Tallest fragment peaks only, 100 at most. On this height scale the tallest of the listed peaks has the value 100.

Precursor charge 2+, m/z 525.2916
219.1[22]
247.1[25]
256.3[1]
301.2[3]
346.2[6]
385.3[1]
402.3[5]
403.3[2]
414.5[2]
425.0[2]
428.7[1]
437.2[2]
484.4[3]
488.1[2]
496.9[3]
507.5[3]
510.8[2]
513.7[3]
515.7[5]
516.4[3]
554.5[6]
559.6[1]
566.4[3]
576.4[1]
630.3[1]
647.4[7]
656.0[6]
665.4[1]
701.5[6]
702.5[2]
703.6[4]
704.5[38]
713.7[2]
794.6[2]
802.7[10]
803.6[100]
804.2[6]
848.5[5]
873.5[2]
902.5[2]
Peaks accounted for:
a2 219.1
b2 247.1
b3 346.2
y7^2+ 402.3
y4 484.4
prec-H2O^2+ 516.4
b5 566.4
y6 704.5
y7 803.6
Proposed sequence: FVVGYVETK[+8.0142]
Match probability: 0.99
Mods: a heavy SILAC label on K9
Chemical formula: C44[13C]6H76N8[15N]2O14
Calculated mass: 1048.5684 Da
Precursor mass error: +0.2 ppm
Intensity explained: 69%
Bonds covered: 3 of 8
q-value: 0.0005
From protein: Uncharacterized protein (NWMN_1635, A0A0H3KDC8)
Protein positions: 93-101
Taxon: Staphylococcus aureus
Stretches of unproven order: F1-V2, G4-Y5, V6-K9

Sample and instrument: This sample is of Staphylococcus aureus subsp. aureus str. Newman origin. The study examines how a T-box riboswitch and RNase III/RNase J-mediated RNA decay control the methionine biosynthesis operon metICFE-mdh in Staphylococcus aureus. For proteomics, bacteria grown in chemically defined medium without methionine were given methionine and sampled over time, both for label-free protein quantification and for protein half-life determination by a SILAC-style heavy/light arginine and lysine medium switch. Sample conditions: strain: Newman; material: cells; medium: chemically defined medium without methionine; treatment: methionine addition after methionine deprivation; dose: 10 mM methionine. Protease: trypsin. Low-resolution MS/MS; allow 0.5 m/z on fragment masses.